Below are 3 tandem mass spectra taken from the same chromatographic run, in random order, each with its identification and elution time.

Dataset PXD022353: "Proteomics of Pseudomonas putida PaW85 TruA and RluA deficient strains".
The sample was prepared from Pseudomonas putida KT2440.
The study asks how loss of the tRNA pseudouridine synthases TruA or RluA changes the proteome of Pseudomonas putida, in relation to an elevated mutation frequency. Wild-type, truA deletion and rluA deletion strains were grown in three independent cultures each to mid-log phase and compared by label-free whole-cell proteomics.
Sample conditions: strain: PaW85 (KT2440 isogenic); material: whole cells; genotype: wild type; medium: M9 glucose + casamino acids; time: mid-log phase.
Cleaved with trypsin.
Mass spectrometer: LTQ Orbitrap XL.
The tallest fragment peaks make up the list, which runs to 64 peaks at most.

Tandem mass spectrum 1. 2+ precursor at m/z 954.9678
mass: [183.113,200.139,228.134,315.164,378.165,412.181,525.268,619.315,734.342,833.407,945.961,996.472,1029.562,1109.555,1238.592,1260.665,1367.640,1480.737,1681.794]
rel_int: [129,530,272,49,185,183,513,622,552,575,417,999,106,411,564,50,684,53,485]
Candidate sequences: {"QVSNLEELYVN(+0.98)GSQTAR": 0.99}
Peak assignments:
m/z 200.139: a2
m/z 228.134: b2
m/z 315.164: b3
m/z 378.165: internal-YVN(+0.98)
m/z 412.181: b4-NH3
m/z 525.268: b5-NH3
m/z 619.315: y6
m/z 734.342: y7
m/z 833.407: y8
m/z 945.961: parent-H2O 2+
m/z 996.472: y9
m/z 1109.555: y10
m/z 1238.592: y11
m/z 1367.640: y12
m/z 1480.737: y13
m/z 1681.794: y15
RT (min): 153.9

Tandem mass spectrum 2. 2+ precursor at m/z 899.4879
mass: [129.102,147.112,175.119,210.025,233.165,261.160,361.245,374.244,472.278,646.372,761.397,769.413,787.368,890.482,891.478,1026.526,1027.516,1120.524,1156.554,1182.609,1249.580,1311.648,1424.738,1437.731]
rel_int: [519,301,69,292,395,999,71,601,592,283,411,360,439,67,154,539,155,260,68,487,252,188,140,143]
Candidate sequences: {"FLLLEGVHQN(+0.98)AVDTLK": 0.95}
Peak assignments:
m/z 129.102: y1-H2O
m/z 147.112: y1
m/z 233.165: a2
m/z 261.160: b2
m/z 361.245: y3
m/z 374.244: b3
m/z 646.372: y6
m/z 761.397: y7
m/z 769.413: y14 2+
m/z 890.482: parent-H2O 2+
m/z 1026.526: y9
m/z 1182.609: y11
m/z 1311.648: y12
m/z 1424.738: y13
m/z 1437.731: b13
RT (min): 171.7

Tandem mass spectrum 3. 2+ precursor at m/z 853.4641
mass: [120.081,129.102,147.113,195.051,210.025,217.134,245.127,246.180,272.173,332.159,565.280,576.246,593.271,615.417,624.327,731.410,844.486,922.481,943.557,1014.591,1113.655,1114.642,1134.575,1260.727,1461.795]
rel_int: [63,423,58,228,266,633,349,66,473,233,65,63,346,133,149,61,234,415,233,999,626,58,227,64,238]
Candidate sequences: {"PFSNFVAVNDKGAIVK": 0.99}
Peak assignments:
m/z 120.081: F immonium
m/z 129.102: y1-H2O
m/z 147.113: y1
m/z 217.134: a2
m/z 245.127: b2
m/z 246.180: y2
m/z 332.159: b3
m/z 576.246: b5-NH3
m/z 593.271: b5
m/z 615.417: y6
m/z 731.410: y14 2+
m/z 844.486: y8
m/z 943.557: y9
m/z 1014.591: y10
m/z 1113.655: y11
m/z 1260.727: y12
m/z 1461.795: y14
RT (min): 133.6